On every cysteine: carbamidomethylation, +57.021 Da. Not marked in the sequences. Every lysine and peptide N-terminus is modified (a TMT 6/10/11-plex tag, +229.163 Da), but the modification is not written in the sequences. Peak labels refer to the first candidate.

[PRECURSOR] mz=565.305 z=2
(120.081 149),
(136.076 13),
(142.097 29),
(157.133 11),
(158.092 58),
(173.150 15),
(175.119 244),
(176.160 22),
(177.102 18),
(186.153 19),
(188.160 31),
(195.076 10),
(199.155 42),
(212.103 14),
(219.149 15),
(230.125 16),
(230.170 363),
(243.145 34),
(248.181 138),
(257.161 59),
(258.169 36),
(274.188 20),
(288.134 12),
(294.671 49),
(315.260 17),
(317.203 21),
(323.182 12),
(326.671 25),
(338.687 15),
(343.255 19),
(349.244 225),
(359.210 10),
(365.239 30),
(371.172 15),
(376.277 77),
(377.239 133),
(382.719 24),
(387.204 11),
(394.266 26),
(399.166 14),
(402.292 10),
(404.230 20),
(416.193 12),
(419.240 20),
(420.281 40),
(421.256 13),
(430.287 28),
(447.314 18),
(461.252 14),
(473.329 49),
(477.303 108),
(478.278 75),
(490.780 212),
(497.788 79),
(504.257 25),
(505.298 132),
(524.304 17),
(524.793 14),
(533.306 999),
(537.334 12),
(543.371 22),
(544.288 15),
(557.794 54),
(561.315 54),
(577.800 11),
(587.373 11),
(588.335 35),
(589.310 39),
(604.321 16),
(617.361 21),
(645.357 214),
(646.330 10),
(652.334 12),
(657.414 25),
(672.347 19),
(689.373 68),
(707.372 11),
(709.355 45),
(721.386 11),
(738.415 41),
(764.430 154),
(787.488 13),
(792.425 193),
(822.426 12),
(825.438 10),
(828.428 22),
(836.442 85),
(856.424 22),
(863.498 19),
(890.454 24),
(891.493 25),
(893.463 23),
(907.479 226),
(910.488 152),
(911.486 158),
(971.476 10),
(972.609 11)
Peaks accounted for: immonium F = 120.081, y1-NH3 = 158.092, y1 = 175.119, cleaved tag = 230.170, y2-NH3 = 257.161, y2 = 274.188, a1 = 349.244, b1 = 377.239, y3-NH3 = 404.230, y3 = 421.256, y4-NH3 = 461.252, a2 = 477.303, y4 = 478.278, b2 = 505.298, parent-CH4SO 2+ = 533.306, y5-CH4SO = 561.315, b3-CH4SO = 588.335, b4-CH4SO = 645.357, b3 = 652.334, y6-CH4SO = 689.373, b4 = 709.355, b5-CH4SO = 792.425, a5 = 828.428, b5 = 856.424, b6-CH4SO = 891.493
Assignment: FQM(ox)GFVR
Match confidence: near certain
Molecular formula: C49[13C]4H81N12[15N]O12S | Theoretical neutral mass: 1128.5953 Da | Matched intensity: 56% | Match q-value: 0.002 | Protein match: Rho guanine nucleotide exchange factor 9 (Arhgef9, Q9QX73) | Species: Rattus norvegicus

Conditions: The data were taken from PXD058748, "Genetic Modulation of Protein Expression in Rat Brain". Species sampled: Rattus norvegicus. Sample conditions: material: whole brain. The digestion used trypsin. Acquisition: HCD on Orbitrap Fusion.